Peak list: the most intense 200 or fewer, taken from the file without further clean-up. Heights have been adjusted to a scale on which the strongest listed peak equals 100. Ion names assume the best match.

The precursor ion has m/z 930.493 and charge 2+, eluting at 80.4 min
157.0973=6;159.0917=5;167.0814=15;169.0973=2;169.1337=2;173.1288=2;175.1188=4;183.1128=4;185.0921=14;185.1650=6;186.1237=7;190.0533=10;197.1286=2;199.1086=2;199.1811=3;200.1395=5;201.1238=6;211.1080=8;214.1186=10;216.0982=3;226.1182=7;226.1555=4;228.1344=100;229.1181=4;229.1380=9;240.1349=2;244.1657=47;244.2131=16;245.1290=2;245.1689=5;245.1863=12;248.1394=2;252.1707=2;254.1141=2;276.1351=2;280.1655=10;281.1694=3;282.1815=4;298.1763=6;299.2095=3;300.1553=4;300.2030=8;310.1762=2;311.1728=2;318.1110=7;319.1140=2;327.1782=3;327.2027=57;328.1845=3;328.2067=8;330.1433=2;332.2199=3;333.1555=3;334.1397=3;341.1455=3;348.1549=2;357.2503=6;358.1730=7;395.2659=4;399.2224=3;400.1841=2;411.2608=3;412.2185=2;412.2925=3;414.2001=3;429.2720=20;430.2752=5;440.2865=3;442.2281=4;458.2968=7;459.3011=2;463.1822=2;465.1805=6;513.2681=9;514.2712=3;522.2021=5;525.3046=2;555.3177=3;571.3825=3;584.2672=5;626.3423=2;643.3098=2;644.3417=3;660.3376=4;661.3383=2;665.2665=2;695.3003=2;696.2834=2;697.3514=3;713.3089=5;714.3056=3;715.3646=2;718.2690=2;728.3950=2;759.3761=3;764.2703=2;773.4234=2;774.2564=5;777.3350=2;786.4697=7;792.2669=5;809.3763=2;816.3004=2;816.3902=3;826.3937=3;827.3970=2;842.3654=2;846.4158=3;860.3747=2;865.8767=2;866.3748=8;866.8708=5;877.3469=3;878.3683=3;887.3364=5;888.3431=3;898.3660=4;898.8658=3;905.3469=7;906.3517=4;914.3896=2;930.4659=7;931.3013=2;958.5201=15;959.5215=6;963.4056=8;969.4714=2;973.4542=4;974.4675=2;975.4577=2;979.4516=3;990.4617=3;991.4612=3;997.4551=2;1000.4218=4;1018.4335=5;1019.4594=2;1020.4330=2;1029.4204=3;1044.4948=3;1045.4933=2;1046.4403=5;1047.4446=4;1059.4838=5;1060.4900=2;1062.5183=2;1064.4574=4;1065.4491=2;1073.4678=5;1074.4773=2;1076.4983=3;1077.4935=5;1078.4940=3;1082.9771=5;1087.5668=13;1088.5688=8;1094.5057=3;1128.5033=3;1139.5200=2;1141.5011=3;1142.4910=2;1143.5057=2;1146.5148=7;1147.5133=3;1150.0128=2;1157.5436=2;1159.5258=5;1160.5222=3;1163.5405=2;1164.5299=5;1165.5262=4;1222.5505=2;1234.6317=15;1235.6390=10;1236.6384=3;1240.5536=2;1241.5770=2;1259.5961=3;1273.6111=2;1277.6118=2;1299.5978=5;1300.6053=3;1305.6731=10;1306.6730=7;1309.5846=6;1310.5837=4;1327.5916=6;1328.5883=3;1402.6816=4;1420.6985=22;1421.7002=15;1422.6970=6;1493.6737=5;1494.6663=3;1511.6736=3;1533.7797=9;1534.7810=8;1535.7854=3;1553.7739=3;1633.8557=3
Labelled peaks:
NV-CO internal	186.12
a2	200.14
ID-CO internal	201.12
b2-NH3	211.11
NV internal	214.12
TN internal	216.10
y2-H2O	226.16
b2	228.13
ID internal	229.12
b2 iso1	229.14
y2	244.17
y2 iso1	245.17
a3	299.21
IDA internal	300.16
b3-NH3	310.18
b3	327.20
VID internal	328.18
b3 iso1	328.21
AFE-H2O internal	330.14
DAF internal	334.14
AFE internal	348.15
y3	357.25
VIDA internal	399.22
a4	412.29
b4	440.29
NVID internal	442.23
y4	458.30
y4 iso1	459.30
DAFE internal	463.18
b5	555.32
y5	571.38
b7	773.42
y7	786.47
y9	958.52
y9 iso1	959.52
y10	1087.57
y10 iso1	1088.57
b11-H2O	1157.54
y11	1234.63
y11 iso1	1235.64
y11 iso2	1236.64
y12	1305.67
y12 iso1	1306.67
b13	1402.68
y13	1420.70
y13 iso1	1421.70
y13 iso2	1422.70
y14	1533.78
y14 iso1	1534.78
y14 iso2	1535.79
Matches: {"INVIDAFEGDTNLTIPK": "99%"}
PTMs: none
Intensity explained: 45%
Backbone bonds with an ion: 12 of 16
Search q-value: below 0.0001
Protein match: Uncharacterized protein (EHI_194850, C4M400)
Taxon: Entamoeba histolytica
Neutral mass: 1858.971 Da
Order not shown by the fragments: I1-N2, G9-D10, T11-N12, P16-K17

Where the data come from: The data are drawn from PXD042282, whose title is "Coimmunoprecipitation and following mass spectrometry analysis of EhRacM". Organism: Entamoeba histolytica HM-1:IMSS. Conditions of this sample: strain: HM-1:IMSS; material: trophozoites; genotype: HA-EhRacM overexpression; treatment: DSP crosslinking; medium: BIS medium; extract: anti-HA co-immunoprecipitation eluate. Digested with trypsin. These spectra were measured on Orbitrap Fusion Lumos.